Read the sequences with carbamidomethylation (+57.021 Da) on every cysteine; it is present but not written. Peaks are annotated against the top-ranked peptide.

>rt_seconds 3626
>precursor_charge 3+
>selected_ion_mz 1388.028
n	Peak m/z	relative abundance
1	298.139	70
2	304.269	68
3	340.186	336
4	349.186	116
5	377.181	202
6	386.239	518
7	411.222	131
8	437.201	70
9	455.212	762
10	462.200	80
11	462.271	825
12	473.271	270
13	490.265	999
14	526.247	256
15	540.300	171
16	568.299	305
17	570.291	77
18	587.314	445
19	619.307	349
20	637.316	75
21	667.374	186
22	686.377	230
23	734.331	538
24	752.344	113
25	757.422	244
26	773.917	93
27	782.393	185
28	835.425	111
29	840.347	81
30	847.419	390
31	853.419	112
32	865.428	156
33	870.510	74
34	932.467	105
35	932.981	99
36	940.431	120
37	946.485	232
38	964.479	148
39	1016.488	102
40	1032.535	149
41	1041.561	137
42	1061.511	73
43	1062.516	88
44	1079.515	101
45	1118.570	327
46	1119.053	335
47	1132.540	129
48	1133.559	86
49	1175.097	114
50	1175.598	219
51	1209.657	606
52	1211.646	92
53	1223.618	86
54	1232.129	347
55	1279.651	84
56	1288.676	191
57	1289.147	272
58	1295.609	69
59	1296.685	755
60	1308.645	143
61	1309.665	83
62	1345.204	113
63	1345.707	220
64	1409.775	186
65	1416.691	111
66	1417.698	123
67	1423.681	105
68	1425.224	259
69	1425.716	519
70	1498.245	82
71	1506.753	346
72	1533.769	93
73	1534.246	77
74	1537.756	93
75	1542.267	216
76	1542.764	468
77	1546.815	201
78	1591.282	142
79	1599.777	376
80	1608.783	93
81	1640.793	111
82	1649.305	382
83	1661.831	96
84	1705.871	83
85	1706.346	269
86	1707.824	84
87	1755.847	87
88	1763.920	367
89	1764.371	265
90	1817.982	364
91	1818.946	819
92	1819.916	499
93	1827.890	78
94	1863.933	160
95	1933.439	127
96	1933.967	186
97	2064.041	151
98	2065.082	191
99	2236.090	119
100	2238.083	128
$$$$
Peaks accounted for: y4+ (386.24); y5+ (473.27); y6+ (587.31); y7+ (686.38); y8+ (757.42); y9+ (870.51); y11+ (1041.56); y13+ (1209.66); y14+ (1296.69); y15+ (1409.78); y16+ (1546.82); y16++ (773.92); y17+ (1661.83); y19+ (1863.93); y19++ (932.47); y21+ (2064.04); y21++ (1032.54); y23+ (2236.09); y23++ (1118.57); y24++ (1175.10); y25++ (1232.13); y26++ (1288.68); y27++ (1345.20); y28++ (1425.22); y29++ (1506.75); y30++ (1542.27); y31++ (1599.78); y32++ (1649.31); y33++ (1705.87); y35++ (1827.89); b3+ (298.14); b6+ (637.32); b7+ (752.34); b8+ (865.43); b10+ (1079.52); y6-NH3+ (570.29); y14-NH3+ (1279.65); y25-NH3++ (1223.62); y28-NH3++ (1416.69); y29-NH3++ (1498.25); y30-NH3++ (1533.77); y31-NH3++ (1591.28); y32-NH3++ (1640.79); b4-H2O+ (377.18); b5-H2O+ (490.27); b6-H2O+ (619.31); b7-H2O+ (734.33); b8-H2O+ (847.42); b9-H2O+ (946.49); b10-H2O+ (1061.51); b11-H2O+ (1132.54); b12-H2O+ (1295.61); int(PIE) (340.19); int(APIE) (411.22); int(PIED) (455.21); int(PIEDI) (568.30); b10-H2O+ isotope (1062.52); y24++ isotope (1175.60); y27++ isotope (1345.71); y28++ isotope (1425.72); y30++ isotope (1542.76)
Assignment: EPAPIEDIVDAYCLLNLGDSITTDHISPAGNIAVNSPAAK 99%
Modifications: only the fixed ones
Intensity explained: 66%
Bond coverage: 28 of 39
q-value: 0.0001
Source protein: aconitate hydratase (TGGT1_226730, S7UWQ3)
Position in protein: 814-853
Species: Toxoplasma gondii
Observed mass: 4161.062 Da
Residues whose order the peaks leave open: E1-A3, P4-I5, G18-D19, S20-I21, P28-A29, G30-N31, P37-K40

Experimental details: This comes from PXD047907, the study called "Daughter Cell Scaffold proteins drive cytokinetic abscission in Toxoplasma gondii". Organism: Toxoplasma gondii GT1. Sample conditions: material: tachyzoites. Digestion enzyme: trypsin. MS used: Q Exactive.